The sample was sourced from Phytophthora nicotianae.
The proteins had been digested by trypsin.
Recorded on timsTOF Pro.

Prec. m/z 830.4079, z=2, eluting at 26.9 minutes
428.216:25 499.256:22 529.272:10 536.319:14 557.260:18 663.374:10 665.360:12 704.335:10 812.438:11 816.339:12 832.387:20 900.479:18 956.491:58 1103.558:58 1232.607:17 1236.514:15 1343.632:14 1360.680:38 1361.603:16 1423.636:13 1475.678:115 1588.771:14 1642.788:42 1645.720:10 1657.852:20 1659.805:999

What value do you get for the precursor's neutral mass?
1658.801 Da, the result of (m/z minus 1.00728) times 2.

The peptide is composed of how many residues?
14 residues.

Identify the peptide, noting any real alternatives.
AIDQEFGSFENFKK
How sure: firm

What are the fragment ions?
428.216 (b4), 536.319 (y4), 557.260 (b5), 665.360 (y5), 704.335 (b6), 812.438 (y6), 956.491 (y8), 1103.558 (y9), 1232.607 (y10), 1343.632 (y11-NH3), 1360.680 (y11), 1475.678 (y12), 1588.771 (y13), 1659.805 (p)

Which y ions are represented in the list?
y4, y5, y6, y8, y9, y10, y11, y12 and y13.

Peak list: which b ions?
b4, b5 and b6.